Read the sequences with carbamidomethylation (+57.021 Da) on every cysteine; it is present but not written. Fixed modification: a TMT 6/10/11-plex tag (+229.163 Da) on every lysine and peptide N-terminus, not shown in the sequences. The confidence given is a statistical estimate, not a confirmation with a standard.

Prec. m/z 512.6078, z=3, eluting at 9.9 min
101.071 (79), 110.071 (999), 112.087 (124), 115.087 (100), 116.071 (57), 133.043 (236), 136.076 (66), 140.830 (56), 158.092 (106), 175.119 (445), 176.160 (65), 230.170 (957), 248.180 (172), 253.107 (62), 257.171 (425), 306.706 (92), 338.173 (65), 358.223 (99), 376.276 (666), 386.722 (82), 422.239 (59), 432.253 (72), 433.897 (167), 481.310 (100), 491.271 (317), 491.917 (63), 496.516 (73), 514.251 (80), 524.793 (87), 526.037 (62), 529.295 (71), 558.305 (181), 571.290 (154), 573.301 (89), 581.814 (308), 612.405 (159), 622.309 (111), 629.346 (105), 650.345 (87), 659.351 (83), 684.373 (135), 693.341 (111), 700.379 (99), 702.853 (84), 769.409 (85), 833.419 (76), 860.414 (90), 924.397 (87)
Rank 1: GM(ox)TSAACVHK [confident]
PTMs: oxidation on M2 | Monoisotopic mass: 1534.8002 Da | Mass error: +0.9 ppm | Intensity explained: 59% | Bonds covered: 6 of 9 | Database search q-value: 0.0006 | Protein: Copper-transporting ATPase 1 (ATP7A, A0A8V0YNC2) | Residues: 567-576 | Organism: Gallus gallus | Measured neutral mass: 1534.802 Da
What each peak is: {"110.071": "imm(H)", "133.043": "imm(C(cam))", "230.170": "whole tag", "257.171": "y2^2", "306.706": "y3^2", "376.276": "y1", "386.722": "y4^2", "422.239": "y5^2", "491.271": "precursor-CH4SO^3", "558.305": "b4-CH4SO", "612.405": "y3", "622.309": "b4", "629.346": "b5-CH4SO", "693.341": "b5", "700.379": "b6-CH4SO", "860.414": "b7-CH4SO", "924.397": "b7"}

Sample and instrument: Sample species: Gallus gallus. Sample details: strain: specific-pathogen-free chicken; material: bursa of Fabricius; fraction: 5. The sample was digested using trypsin. The spectra come from Q Exactive Plus, and fragmentation was by HCD.